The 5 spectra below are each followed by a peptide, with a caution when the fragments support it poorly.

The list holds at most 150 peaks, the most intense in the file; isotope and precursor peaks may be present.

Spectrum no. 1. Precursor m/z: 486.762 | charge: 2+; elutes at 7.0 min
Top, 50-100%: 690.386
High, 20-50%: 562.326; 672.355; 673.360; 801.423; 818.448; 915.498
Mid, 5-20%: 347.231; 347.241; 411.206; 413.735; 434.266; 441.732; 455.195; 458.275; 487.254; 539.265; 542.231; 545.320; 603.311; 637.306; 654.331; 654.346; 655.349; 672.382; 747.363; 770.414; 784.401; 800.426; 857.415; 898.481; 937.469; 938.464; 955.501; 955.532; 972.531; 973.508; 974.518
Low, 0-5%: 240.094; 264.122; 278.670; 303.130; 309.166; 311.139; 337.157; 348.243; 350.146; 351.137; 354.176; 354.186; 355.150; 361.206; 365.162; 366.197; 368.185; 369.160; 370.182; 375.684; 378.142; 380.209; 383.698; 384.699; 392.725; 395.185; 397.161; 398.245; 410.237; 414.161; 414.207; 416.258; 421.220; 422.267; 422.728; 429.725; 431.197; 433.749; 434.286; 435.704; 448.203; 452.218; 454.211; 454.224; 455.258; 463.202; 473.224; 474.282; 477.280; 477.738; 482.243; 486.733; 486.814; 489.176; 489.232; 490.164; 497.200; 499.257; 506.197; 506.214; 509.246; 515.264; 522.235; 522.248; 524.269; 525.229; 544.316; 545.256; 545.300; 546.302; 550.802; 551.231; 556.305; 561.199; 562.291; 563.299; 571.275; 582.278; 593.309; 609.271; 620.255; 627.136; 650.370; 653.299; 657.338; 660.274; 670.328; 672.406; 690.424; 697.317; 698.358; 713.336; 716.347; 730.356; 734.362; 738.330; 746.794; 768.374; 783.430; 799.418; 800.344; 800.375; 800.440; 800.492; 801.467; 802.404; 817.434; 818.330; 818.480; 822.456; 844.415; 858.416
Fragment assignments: 347.231 y3+ +SLK, 434.266 y4+ +S, 562.326 y5+ +Q, 690.386 y6+ +Q, 818.448 y7+ +Q, 915.498 y8+ +P, 411.206 b4+, 539.265 b5+ +Q, 713.336 b7+ +SS, 416.258 y4-H2O+, 544.316 y5-H2O+, 545.300 y5-NH3+, 672.382 y6-H2O+, 800.426 y7-H2O+, 801.423 y7-NH3+, 898.481 y8-NH3+, 522.235 b5-NH3+, 609.271 b6-NH3+, 431.197 int QQSS, 482.243 int PQQQ, 546.302 y5-NH3+ isotope
Candidates, best first:
* GPQQQSSLK	0.99

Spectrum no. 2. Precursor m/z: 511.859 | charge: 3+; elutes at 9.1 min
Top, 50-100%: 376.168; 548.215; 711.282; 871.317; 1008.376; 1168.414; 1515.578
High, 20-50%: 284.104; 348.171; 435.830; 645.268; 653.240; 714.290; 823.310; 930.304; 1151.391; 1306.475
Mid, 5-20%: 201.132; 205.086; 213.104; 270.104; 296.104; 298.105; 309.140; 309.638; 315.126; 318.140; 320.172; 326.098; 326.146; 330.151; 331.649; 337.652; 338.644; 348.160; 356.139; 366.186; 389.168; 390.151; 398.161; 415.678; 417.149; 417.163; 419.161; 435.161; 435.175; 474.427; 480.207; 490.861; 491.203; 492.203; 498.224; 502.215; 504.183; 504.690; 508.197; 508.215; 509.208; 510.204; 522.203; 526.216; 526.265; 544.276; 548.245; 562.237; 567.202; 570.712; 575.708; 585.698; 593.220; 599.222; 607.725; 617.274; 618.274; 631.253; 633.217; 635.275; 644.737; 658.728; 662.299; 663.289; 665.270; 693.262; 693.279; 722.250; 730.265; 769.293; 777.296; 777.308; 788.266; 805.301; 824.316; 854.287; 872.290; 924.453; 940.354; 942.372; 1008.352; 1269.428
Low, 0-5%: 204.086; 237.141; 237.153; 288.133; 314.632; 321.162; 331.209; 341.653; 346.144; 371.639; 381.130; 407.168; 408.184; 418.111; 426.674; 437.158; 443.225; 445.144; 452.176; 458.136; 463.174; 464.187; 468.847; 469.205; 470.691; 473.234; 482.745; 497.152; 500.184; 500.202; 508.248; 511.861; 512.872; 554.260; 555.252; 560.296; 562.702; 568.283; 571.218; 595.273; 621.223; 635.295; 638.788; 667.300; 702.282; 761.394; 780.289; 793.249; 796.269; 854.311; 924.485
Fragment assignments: 213.104 y1+ +H(+57.02), 376.168 y2+ +Y, 548.215 y4+ +GD, 711.282 y5+ +Y, 871.317 y6+ +C(+57.02), 1008.376 y7+ +H, 504.690 y7++, 1168.414 y8+ +C(+57.02), 653.240 y9++ +H, 435.830 y9+++, 366.186 b3+ +EVH, 526.216 b4+ +C(+57.02), 823.310 b6+ +HC(+57.02), 522.203 b8++ +YG, 693.279 y5-H2O+, 575.708 y8-H2O++, 348.171 b3-H2O+, 645.268 b5-H2O+, 805.301 b6-H2O+, 570.712 b9-H2O++, 498.224 a4+, 381.130 int C(+57.02)YG, 435.161 int HC(+57.02)H, 458.136 int C(+57.02)HC(+57.02), 571.218 b9-H2O++ isotope, 824.316 b6+ isotope
Candidates, best first:
* EVHC(+57.02)HC(+57.02)YGDYH(+57.02)	0.75

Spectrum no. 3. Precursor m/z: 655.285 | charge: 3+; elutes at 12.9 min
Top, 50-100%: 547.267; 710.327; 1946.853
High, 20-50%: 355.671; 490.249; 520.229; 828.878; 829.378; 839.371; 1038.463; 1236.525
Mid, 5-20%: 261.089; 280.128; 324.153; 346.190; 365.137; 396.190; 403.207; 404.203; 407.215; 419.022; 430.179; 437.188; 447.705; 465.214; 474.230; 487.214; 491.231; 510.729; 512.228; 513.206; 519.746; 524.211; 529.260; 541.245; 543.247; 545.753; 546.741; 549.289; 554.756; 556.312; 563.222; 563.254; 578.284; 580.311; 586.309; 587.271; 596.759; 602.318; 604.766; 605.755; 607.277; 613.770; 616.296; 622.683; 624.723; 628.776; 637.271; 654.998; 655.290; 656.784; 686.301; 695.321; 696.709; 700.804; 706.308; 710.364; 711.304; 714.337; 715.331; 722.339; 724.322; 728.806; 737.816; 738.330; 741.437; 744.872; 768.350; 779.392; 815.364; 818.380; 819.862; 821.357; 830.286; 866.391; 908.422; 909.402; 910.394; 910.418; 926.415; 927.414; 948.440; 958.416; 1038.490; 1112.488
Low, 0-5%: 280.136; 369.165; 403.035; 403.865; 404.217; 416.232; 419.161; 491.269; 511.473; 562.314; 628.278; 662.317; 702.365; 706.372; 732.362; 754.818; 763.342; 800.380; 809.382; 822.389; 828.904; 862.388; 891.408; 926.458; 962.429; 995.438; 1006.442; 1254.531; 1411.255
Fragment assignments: 346.190 y4+, 403.207 y5+ +G, 490.249 y6+ +S, 547.267 y7+ +G, 710.327 y8+ +Y, 355.671 y8++, 839.371 y9+ +E, 926.415 y10+ +S, 828.878 y17++, 910.394 y18++ +Y, 607.277 y18+++, 578.284 b6+, 909.402 b9+ +TET, 1038.463 b10+ +E, 563.254 b11++ +S, 1254.531 b12+ +E, 737.816 b14++ +YG, 529.260 y7-H2O+, 821.357 y9-H2O+, 763.342 y15-NH3++, 819.862 y17-H2O++, 891.408 b9-H2O+, 510.729 b10-H2O++, 1236.525 b12-H2O+, 700.804 b13-NH3++, 728.806 b14-H2O++, 280.128 a3+, 655.290 precursor+++, 829.378 y17++ isotope
Candidates, best first:
* SGYGGRTETESEYGSGGGGR	0.99

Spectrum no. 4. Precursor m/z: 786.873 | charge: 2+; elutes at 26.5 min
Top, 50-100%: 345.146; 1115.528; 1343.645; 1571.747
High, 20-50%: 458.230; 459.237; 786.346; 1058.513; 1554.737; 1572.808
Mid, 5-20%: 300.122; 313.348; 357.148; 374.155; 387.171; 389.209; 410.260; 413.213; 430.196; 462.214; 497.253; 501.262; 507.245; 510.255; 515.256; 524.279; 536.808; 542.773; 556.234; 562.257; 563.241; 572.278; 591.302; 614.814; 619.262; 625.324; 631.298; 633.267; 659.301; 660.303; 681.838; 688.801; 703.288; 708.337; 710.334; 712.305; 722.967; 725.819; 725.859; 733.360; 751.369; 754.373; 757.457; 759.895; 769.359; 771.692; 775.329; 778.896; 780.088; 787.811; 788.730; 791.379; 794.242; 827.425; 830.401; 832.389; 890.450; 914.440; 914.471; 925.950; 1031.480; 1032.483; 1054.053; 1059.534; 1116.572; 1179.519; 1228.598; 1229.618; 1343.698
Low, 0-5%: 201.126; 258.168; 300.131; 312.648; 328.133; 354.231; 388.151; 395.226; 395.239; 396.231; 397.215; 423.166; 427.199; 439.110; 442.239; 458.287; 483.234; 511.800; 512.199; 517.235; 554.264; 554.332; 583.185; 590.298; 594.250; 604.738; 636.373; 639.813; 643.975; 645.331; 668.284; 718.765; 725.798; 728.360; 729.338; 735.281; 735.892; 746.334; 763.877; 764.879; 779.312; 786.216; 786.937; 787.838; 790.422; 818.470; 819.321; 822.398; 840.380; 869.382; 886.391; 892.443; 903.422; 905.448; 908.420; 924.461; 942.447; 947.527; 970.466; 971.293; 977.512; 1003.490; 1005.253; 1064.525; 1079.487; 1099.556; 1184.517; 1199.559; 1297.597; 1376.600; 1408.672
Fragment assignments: 395.239 y3+ +FTK, 524.279 y4+ +E, 625.324 y5+ +T, 827.425 y7+ +TT, 914.440 y8+ +S, 1058.513 y10+ +GS, 1115.528 y11+ +G, 1228.598 y12+ +L, 614.814 y12++, 1343.645 y13+ +D, 345.146 b3+ +(+57.02)-TAD, 458.230 b4+ +L, 515.256 b5+ +G, 572.278 b6+ +G, 659.301 b7+ +S, 746.334 b8+ +S, 507.245 y4-NH3+, 554.264 b6-H2O+, 1031.480 b11-H2O+, 660.303 b7+ isotope, 1032.483 b11-H2O+ isotope
Candidates, best first:
* (+57.02)-TADLGGSSTTTEFTK	0.70

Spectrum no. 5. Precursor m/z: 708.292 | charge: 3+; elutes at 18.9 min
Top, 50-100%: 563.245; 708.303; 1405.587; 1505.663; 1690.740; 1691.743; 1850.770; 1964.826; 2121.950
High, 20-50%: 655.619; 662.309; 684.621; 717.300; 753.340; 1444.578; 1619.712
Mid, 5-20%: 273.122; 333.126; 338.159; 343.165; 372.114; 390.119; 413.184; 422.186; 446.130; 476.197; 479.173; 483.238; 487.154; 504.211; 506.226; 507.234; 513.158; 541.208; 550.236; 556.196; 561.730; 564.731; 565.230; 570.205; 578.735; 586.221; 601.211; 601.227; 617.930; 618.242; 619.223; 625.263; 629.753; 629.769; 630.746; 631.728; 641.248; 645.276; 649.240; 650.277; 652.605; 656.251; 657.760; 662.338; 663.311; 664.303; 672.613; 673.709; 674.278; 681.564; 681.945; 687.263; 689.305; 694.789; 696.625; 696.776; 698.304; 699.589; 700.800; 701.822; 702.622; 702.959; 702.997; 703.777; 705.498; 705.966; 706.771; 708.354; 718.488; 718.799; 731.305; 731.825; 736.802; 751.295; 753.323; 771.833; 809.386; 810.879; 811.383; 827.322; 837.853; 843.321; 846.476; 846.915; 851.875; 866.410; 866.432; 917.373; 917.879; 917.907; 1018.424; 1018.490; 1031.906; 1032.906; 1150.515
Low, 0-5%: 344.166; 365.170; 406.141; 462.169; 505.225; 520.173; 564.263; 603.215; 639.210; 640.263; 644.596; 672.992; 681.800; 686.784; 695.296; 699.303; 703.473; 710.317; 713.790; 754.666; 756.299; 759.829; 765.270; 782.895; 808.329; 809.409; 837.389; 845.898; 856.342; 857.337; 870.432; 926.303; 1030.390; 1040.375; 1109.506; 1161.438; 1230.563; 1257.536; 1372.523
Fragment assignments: 506.226 y4+, 563.245 y5+ +G, 662.309 y6+ +V, 809.386 y7+ +F, 866.410 y8+ +G, 1109.506 y10+ +NE, 1505.663 y13+ +VC(+57.02)H, 753.323 y13++, 1619.712 y14+ +N, 1690.740 y15+ +A, 1850.770 y16+ +C(+57.02), 1964.826 y17+ +N, 684.621 y18+++ +S, 273.122 b3+ +ASN, 618.242 b6+ +C(+57.02)AN, 717.300 b7+ +V, 564.731 b10++ +C(+57.02)HN, 657.760 b12++ +EG, 731.305 b13++ +F, 837.853 b16++ +VGG, 645.276 y6-NH3+, 694.789 y12-H2O++, 917.373 y16-NH3++, 601.211 b6-NH3+, 649.240 b12-NH3++, 1444.578 b13-NH3+, 771.833 b14-H2O++, 702.622 precursor-NH3+++, 708.303 precursor+++, 663.311 y6+ isotope, 695.296 y12-H2O++ isotope, 702.959 precursor-NH3+++ isotope, 917.879 y16-NH3++ isotope, 1691.743 y15+ isotope
Candidates, best first:
* ASNC(+57.02)ANVC(+57.02)HNEGFVGGNC(+57.02)R	0.99

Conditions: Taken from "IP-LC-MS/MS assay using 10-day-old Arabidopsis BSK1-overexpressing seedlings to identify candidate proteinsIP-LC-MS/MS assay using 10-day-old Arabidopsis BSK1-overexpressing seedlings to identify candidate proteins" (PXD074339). The sample under study is from Arabidopsis thaliana. The study seeks proteins that interact with the kinase BSK1 in Arabidopsis. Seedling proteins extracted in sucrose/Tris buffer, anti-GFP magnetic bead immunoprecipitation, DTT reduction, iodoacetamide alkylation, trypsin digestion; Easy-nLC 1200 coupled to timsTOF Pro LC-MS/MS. Conditions of this sample: material: seedlings; time: 10 days; extract: anti-GFP immunoprecipitation. Protease for the digest: trypsin. Instrument: timsTOF Pro, CID.